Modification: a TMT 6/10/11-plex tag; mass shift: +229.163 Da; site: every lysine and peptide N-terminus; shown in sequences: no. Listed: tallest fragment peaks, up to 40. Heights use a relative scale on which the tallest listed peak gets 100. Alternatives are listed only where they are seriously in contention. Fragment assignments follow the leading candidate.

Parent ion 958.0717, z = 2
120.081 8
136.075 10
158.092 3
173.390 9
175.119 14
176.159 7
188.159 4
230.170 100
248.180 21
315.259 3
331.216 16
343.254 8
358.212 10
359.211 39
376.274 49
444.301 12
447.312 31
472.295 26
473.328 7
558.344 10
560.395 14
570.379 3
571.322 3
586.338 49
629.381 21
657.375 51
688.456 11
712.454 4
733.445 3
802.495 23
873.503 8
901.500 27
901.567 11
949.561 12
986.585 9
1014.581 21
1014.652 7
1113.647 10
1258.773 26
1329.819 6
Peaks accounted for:
120.081	F immonium
230.170	intact tag
331.216	a1
358.212	internal-PFL
359.211	b1
376.274	y1
444.301	a2
447.312	y2
472.295	b2
558.344	a3
560.395	y3
571.322	internal-PFLVN
586.338	b3
629.381	a4
657.375	b4
688.456	y4
802.495	y5
873.503	a6
901.500	b6
901.567	y6
949.561	precursor-NH3++
986.585	a7
1014.581	b7
1014.652	y7
1113.647	b8
1258.773	y9
Leading candidate: ELNAPFLVNQIAK
Estimated confidence: 99%
Mods: only the fixed ones | Formula: C83[13C]8H149N19[15N]2O23 | Monoisotopic mass: 1914.1344 Da | Precursor error: -2.9 ppm | Explained intensity: 86% | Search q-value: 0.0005

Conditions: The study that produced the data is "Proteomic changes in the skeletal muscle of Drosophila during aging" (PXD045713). The sample is from Drosophila melanogaster. Thoraces (50 per sample) homogenised in 8 M urea, LysC/trypsin digestion, TMT 10-plex labelling, pooled, basic pH reverse-phase fractionation, acidic pH C18 nanoLC-MS/MS on Orbitrap Fusion, data-dependent HCD. Sample details: run type: fraction series; strain: w1118; material: thorax (skeletal muscle), male; mixed conditions: age 1 week and 8 weeks; fraction: 2. The proteins underwent trypsin digestion. Spectra were recorded on Orbitrap Fusion using HCD fragmentation.